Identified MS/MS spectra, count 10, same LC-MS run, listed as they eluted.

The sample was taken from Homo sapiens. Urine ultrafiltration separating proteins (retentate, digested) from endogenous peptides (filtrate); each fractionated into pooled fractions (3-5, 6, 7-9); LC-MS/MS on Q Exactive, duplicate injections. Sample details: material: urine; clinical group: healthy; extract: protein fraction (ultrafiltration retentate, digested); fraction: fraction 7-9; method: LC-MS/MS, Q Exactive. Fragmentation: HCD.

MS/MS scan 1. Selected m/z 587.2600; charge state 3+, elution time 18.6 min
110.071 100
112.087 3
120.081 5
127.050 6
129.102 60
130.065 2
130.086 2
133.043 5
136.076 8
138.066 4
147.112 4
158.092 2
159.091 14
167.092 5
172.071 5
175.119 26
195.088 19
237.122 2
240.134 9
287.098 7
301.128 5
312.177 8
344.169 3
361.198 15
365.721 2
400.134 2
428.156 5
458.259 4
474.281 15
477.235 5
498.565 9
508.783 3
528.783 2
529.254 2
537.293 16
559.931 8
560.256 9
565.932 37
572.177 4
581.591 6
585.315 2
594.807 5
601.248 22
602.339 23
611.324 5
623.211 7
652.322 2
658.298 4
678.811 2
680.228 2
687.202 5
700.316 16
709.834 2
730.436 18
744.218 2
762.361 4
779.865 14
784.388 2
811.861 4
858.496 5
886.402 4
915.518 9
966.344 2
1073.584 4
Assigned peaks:
ion	m/z
imm(H)	110.071
imm(R-NH3)	112.087
y1-NH3	158.092
imm(W)	159.091
a2	167.092
y1	175.119
b2	195.088
y2-NH3	344.169
y2	361.198
y5 2+	365.721
y7 2+	458.259
y3	474.281
y8 2+	508.783
y9-NH3 2+	528.783
y9 2+	537.293
precursor-CH4SO 3+	565.932
b5	572.177
precursor-NH3 3+	581.591
y4-NH3	585.315
y10 2+	594.807
y4	602.339
y11 2+	652.322
b7-CH4SO	680.228
b6	687.202
y12 2+	709.834
y5	730.436
b7	744.218
y14-CH4SO 2+	779.865
y14 2+	811.861
y6	858.496
y7	915.518
y9	1073.584
Candidates, best first:
1) HGM(+15.99)DDDGTGQKQIWR [probable, 90%]
Intensity explained: 60%

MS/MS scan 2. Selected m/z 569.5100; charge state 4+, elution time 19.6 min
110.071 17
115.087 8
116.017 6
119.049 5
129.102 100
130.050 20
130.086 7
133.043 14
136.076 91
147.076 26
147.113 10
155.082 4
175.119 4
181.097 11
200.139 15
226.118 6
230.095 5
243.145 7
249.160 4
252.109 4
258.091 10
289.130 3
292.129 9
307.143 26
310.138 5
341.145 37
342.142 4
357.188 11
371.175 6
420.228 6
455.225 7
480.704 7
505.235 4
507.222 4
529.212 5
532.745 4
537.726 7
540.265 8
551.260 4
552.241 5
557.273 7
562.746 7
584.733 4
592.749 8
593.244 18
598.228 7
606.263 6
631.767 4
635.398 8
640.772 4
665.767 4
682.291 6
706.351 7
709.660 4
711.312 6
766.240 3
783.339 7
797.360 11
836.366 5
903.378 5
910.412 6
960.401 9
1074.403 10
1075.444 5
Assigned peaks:
ion	m/z
imm(H)	110.071
y1-H2O	129.102
y1-NH3	130.086
imm(C(cam))	133.043
imm(Y)	136.076
y1	147.113
b2	200.139
int(PGA)	226.118
y2	307.143
int(PGAD)	341.145
int(PC(+57.02)L)	371.175
y3	420.228
y8 2+	480.704
y9-NH3 2+	529.212
y9 2+	537.726
y10-H2O 2+	592.749
y10-NH3 2+	593.244
int(PGADPC(+57.02))	598.228
b8	797.360
y7	903.378
y8	960.401
Candidates, best first:
1) AKPGADPC(+57.02)LYQNGGC(+57.02)EHIC(+57.02)K [probable, 90%]
Intensity explained: 59%

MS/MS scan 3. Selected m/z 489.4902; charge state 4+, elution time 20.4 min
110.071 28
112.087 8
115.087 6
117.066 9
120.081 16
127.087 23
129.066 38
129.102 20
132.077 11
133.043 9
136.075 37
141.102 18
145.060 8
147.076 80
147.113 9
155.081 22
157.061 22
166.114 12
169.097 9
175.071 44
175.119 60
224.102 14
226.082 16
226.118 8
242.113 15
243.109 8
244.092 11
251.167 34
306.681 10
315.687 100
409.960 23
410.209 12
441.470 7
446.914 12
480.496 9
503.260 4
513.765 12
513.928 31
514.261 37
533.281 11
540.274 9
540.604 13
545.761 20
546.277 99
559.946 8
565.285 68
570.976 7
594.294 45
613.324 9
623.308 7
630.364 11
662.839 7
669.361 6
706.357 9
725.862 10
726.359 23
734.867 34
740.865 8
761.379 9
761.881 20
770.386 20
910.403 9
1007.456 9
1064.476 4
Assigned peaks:
ion	m/z
imm(R-NH3)	112.087
int(SG-CO)	117.066
int(GP-CO)	127.087
int(AG)	129.066
imm(Y)	136.075
int(PA-CO)	141.102
int(SG)	145.060
a2	147.076
int(GP)	155.081
b2-H2O	157.061
y2 2+	166.114
int(PA)	169.097
b2	175.071
y1	175.119
int(SGP-H2O)	224.102
int(GPA)	226.118
int(SGP)	242.113
b3-H2O	244.092
y4 2+	251.167
y5-H2O 2+	306.681
y5 2+	315.687
y8 2+	503.260
y13 3+	513.928
y13 3+ iso1	514.261
y14 3+	546.277
y15 3+	565.285
y16 3+	594.294
y17 3+	623.308
y5	630.364
y10 2+	662.839
y11 2+	706.357
y12-H2O 2+	725.862
y12-NH3 2+	726.359
y12 2+	734.867
y13-H2O 2+	761.379
y13 2+	770.386
Candidates, best first:
1) SSSGPAGSYRPYDEGLRR [secure, 99%]
Intensity explained: 75%

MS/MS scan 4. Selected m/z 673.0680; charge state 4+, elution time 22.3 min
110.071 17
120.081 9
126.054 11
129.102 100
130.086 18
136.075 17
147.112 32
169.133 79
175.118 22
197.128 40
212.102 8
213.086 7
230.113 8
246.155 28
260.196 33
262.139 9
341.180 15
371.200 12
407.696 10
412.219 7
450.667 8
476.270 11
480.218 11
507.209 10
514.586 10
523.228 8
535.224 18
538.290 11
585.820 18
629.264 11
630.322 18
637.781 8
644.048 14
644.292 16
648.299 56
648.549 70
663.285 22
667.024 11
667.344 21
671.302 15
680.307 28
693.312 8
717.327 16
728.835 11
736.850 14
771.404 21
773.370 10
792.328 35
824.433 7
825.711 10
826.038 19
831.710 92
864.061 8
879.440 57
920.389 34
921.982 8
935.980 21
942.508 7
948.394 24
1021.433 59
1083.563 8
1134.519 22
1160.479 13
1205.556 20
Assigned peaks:
ion	m/z
imm(F)	120.081
a2	169.133
y1	175.118
b2	197.128
y2	246.155
int(PDK)	341.180
int(APDK)	412.219
y4	535.224
y22 4+	648.299
y22 4+ iso1	648.549
y5	663.285
y17 3+	680.307
int(PNSRFD)	717.327
y13 2+	773.370
y6	792.328
y21 3+	831.710
y22 3+	864.061
y7	920.389
y8	1021.433
y9	1134.519
y10	1205.556
Candidates, best first:
1) VPPNSRFDC(+57.02)APDKAITQEQC(+57.02)EAR [secure, 99%]
Intensity explained: 49%

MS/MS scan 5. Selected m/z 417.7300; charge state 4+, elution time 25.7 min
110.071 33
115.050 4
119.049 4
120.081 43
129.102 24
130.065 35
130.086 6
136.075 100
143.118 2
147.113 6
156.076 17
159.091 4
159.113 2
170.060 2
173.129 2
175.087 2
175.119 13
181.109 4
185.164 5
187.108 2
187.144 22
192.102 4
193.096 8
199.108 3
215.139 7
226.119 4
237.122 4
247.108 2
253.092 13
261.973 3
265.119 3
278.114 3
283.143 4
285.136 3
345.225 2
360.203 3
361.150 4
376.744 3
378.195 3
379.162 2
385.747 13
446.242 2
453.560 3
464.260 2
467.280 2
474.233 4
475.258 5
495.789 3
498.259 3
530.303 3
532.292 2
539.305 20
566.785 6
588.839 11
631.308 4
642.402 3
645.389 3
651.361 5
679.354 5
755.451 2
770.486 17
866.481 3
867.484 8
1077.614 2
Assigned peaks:
ion	m/z
b2	115.050
y1-H2O	129.102
y1-NH3	130.086
imm(Y)	136.075
y1	147.113
b3	278.114
b4-H2O	361.150
y6-H2O 2+	376.744
b4	379.162
y6 2+	385.747
int(GYPK)	446.242
y7 2+	467.280
b5-H2O	474.233
y8 2+	495.789
y9-H2O 2+	530.303
y9 2+	539.305
y10 2+	588.839
y6	770.486
y9	1077.614
Candidates, best first:
1) GGYTLVSGYPKRLEK [probable, 90%]
Intensity explained: 42%

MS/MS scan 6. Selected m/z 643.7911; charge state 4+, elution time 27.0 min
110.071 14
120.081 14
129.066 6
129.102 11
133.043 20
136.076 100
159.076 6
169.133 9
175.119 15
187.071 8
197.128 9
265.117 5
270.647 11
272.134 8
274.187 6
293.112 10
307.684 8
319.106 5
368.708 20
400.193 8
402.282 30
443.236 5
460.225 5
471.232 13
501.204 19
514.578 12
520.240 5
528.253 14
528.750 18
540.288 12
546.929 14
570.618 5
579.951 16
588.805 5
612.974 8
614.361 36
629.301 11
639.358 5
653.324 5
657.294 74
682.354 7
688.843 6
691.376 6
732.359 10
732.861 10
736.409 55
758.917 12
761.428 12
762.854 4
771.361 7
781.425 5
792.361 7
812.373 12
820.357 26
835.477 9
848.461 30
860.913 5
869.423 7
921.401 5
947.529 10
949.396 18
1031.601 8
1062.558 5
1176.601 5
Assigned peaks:
ion	m/z
imm(F)	120.081
int(AG)	129.066
y1-H2O	129.102
imm(C(cam))	133.043
imm(Y)	136.076
int(SA)	159.076
int(GE)	187.071
int(EY-CO)	265.117
b2	272.134
int(EY)	293.112
y5 2+	307.684
int(C(+57.02)SA)	319.106
b3	400.193
y3	402.282
a4	443.236
b4	471.232
b5	528.253
y10 2+	588.805
y5	614.361
a6	629.301
y11 2+	653.324
b6	657.294
y12 2+	688.843
y13 2+	732.359
y13 2+ iso1	732.861
y6	761.428
a7	792.361
y14 2+	812.373
b7	820.357
y7	848.461
a8	921.401
y8	947.529
b8	949.396
y9	1062.558
y10	1176.601
Candidates, best first:
1) RDQAGEYEC(+57.02)SAENDVSFPDVRK [secure, 99%]
Intensity explained: 63%
Another precursor seems to contribute: DNRDQRRDPPQYPVVPVHLDR/4 at m/z 643.83, with y1 175.119, b4 501.204, y4 540.288, y5 639.358, y6 736.409, y7 835.477, y9 1031.601

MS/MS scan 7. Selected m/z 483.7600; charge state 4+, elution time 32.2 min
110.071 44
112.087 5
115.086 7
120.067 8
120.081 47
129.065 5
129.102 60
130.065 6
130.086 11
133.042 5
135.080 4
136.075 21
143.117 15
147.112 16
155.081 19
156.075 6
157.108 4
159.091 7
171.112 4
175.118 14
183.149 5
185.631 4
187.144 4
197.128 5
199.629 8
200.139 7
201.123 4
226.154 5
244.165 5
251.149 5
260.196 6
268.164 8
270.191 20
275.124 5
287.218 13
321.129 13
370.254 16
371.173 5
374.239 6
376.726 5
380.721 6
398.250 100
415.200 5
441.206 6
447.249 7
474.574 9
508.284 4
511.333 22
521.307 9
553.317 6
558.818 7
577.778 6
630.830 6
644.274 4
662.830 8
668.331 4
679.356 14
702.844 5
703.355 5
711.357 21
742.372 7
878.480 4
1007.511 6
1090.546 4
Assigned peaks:
ion	m/z
imm(R-NH3)	112.087
imm(F)	120.081
y1-H2O	129.102
y1-NH3	130.086
int(GI-CO)	143.117
y1	147.112
int(PG)	155.081
int(GI)	171.112
b3 2+	199.629
y2	260.196
int(IPG)	268.164
b2	270.191
a3	370.254
y3	374.239
y6-H2O 2+	380.721
b3	398.250
int(PGIM(+15.99))	415.200
y12 3+	474.574
b4	511.333
y4	521.307
y9 2+	577.778
y11-CH4SO 2+	630.830
y11 2+	662.830
y12-CH4SO 2+	679.356
y12-NH3 2+	702.844
y12 2+	711.357
y8	1007.511
y9-CH4SO	1090.546
Candidates, best first:
1) RIQIPGIM(+15.99)NDEKFNLK [probable, 90%]
Intensity explained: 63%

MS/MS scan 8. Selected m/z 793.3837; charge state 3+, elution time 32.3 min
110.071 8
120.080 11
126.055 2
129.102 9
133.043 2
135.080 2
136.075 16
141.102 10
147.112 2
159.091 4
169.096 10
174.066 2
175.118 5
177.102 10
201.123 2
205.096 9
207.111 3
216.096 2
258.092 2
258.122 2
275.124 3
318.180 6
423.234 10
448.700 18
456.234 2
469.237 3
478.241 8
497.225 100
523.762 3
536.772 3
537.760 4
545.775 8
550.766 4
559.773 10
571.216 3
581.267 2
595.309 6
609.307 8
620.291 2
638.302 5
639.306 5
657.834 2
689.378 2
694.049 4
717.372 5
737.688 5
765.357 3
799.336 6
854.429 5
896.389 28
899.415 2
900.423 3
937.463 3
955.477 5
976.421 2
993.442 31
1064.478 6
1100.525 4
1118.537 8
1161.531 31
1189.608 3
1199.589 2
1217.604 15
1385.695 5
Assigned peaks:
ion	m/z
imm(H)	110.071
imm(F)	120.080
imm(C(cam))	133.043
imm(Y)	136.075
int(PA-CO)	141.102
int(PA)	169.096
y1	175.118
a2	177.102
b2	205.096
int(HH)	275.124
b3	318.180
y3	423.234
y7 2+	448.700
b8-H2O 2+	469.237
b8 2+	478.241
y8 2+	497.225
b9-H2O 2+	550.766
b9 2+	559.773
int(PPC(+57.02)TD)	571.216
y10 2+	581.267
b10 2+	609.307
y5	639.306
b11 2+	657.834
a6	689.378
b6	717.372
y6	799.336
b7	854.429
y7	896.389
b8-H2O	937.463
b8	955.477
y8-NH3	976.421
y8	993.442
y9	1064.478
b9-H2O	1100.525
b9	1118.537
y10	1161.531
a10	1189.608
b10-H2O	1199.589
b10	1217.604
b12	1385.695
Candidates, best first:
1) GFLYVHHTYVPAPPC(+57.02)TDFTR [secure, 99%]
Intensity explained: 84%

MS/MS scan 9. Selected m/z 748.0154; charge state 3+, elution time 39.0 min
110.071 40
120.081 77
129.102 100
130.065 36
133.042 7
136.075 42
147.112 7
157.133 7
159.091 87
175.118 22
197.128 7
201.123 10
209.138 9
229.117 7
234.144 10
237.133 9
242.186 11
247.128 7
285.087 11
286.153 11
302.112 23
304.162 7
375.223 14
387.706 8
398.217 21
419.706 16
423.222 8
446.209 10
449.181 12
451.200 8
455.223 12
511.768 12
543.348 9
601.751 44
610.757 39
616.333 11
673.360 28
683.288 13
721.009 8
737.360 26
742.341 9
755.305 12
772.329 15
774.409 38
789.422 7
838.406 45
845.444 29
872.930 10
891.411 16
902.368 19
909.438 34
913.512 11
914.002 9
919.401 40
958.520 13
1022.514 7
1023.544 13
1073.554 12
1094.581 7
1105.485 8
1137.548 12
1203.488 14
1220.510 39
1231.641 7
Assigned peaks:
ion	m/z
imm(F)	120.081
imm(W)	159.091
y1	175.118
int(DL-CO)	201.123
int(DL)	229.117
y2-H2O	286.153
int(WD)	302.112
y2	304.162
y7-CH4SO 2+	387.706
y7 2+	419.706
int(FWD)	449.181
b7-H2O 2+	451.200
y8 2+	455.223
y9 2+	511.768
b9-H2O 2+	601.751
b9 2+	610.757
y6-CH4SO	673.360
y6	737.360
precursor-NH3 3+	742.341
b6-NH3	755.305
b6	772.329
y7-CH4SO	774.409
y7	838.406
y8-CH4SO	845.444
a7	891.411
b7-NH3	902.368
y8	909.438
b7	919.401
y9	1022.514
y10-CH4SO	1073.554
b8	1105.485
y10	1137.548
b9-NH3	1203.488
b9	1220.510
Candidates, best first:
1) QGDREWFWDLATGTM(+15.99)KER [secure, 99%]
Intensity explained: 63%

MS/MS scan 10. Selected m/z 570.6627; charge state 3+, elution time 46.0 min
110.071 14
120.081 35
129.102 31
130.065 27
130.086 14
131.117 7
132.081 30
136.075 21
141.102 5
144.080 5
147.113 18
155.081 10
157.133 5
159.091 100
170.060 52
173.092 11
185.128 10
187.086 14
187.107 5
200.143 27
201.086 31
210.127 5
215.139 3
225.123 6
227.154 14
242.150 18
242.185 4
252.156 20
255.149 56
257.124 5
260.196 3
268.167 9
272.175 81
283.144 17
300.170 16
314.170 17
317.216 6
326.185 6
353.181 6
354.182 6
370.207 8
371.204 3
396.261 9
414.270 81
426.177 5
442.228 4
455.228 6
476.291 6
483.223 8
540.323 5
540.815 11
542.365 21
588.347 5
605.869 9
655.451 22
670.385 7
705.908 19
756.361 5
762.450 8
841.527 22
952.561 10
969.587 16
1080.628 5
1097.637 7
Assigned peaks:
ion	m/z
y1-H2O	129.102
y1-NH3	130.086
y1	147.113
int(PG)	155.081
int(LA-CO)	157.133
imm(W)	159.091
int(AE-CO)	173.092
int(LA)	185.128
int(AE)	201.086
int(LQ)	242.150
y2-H2O	242.185
int(QQ)	257.124
y2	260.196
int(PGL)	268.167
a2	272.175
b2	300.170
int(LAE)	314.170
y3	317.216
int(LQQ)	370.207
b3	371.204
y4-H2O	396.261
y4	414.270
int(AELQ)	442.228
y9-NH3 2+	540.815
y5	542.365
y10 2+	605.869
y6	655.451
y11 2+	670.385
y12 2+	705.908
y13 2+	762.450
y7	841.527
y8-NH3	952.561
y8	969.587
y9	1097.637
Candidates, best first:
1) WLAELQQWLKPGLK [secure, 99%]
Intensity explained: 60%